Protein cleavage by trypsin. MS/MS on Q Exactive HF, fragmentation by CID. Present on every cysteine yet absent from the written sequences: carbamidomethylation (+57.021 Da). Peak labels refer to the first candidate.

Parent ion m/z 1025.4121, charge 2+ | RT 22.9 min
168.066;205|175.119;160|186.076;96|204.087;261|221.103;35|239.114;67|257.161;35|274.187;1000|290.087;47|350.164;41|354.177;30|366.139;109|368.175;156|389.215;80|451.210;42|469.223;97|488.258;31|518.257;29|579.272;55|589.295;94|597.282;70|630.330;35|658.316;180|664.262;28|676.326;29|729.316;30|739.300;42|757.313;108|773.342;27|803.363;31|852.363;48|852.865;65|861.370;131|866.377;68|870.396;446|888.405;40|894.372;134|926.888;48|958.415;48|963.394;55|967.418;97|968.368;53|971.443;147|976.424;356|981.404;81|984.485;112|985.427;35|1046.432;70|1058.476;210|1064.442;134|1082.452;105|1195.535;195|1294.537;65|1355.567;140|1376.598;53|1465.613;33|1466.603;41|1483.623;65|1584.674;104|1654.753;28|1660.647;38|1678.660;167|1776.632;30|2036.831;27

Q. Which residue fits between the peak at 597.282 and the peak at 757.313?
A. The step is 160.031; cysteine (C) with carbamidomethylation has residue mass 160.031 and matches it.

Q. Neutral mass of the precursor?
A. That works out to 2048.810 Da: (m/z − 1.00728) × 2.

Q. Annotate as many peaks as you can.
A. y1 = 175.119; int(HT-H2O) = 221.103; int(HT) = 239.114; y2-NH3 = 257.161; y2 = 274.187; b3-H2O = 350.164; b3 = 368.175; y3 = 389.215; b4-H2O = 451.210; b4 = 469.223; y4 = 518.257; b5-H2O = 579.272; y5 = 589.295; b5 = 597.282; y6-H3PO4 = 658.316; a6 = 729.316; b6-H2O = 739.300; b6 = 757.313; y7-H3PO4 = 773.342; y15-H3PO4^2 = 861.370; a7 = 866.377; y8-H3PO4 = 870.396; b7 = 894.372; y16-H3PO4^2 = 926.888; b8-H2O = 963.394; y8 = 968.368; y9-H3PO4 = 971.443; p-H3PO4^2 = 976.424; b8 = 981.404; y10-H3PO4 = 1058.476; b9-H2O = 1064.442; b9 = 1082.452; y11-H3PO4 = 1195.535; b11 = 1294.537; y12-H3PO4 = 1355.567; y13-H3PO4 = 1483.623; y14-H3PO4 = 1584.674; b15-H3PO4 = 1678.660; b15 = 1776.632

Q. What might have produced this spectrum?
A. VMHTQCHSTPDS(+79.97)AEDVR (0.99)

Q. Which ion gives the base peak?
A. The ion observed at m/z 274.187 is y2. It represents the last 2 residues (VR), charge 1+.

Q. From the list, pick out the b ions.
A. b3, b4, b5, b6, b7, b8, b9, b11 and b15.

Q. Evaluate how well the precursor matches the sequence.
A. Calculated m/z 1025.4113 implies an error of +0.7 ppm.

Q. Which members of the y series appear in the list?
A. y1, y2, y3, y4, y5 and y8.